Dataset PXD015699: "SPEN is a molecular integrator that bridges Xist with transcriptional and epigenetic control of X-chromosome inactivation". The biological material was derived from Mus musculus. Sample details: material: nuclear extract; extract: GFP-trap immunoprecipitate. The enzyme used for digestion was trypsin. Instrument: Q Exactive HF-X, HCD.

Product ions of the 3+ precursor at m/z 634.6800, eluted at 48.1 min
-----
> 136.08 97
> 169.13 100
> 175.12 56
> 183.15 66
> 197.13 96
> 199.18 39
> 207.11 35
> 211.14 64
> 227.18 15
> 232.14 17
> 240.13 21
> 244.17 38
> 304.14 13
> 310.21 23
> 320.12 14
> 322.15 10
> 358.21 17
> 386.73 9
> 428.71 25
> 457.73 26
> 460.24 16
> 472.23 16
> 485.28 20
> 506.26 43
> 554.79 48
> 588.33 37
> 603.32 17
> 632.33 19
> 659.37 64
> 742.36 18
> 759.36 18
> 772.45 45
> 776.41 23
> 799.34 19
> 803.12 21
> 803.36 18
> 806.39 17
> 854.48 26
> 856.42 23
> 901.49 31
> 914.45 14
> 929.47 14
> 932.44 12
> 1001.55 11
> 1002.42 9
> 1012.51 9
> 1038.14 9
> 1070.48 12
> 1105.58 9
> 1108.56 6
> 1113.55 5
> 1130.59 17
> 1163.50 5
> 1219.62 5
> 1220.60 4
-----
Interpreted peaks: 386.73: y7(2+), 588.33: y5, 659.37: y6, 772.45: y7, 854.48: b8, 901.49: y8, 1001.55: b9, 1105.58: y10, 1113.55: b10-NH3, 1130.59: b10, 1219.62: y11
Best hit: KALEQLNGFELAGRPMK - very likely
Modified residues: none; Elemental formula: C84H140N24O24S; Monoisotopic mass: 1901.0193 Da; Precursor error: -0.6 ppm; Share of listed intensity explained: 18%; Bonds covered: 7 of 16; Neutral mass: 1901.018 Da; Residues the ladder does not order: K1-L6, G13-K17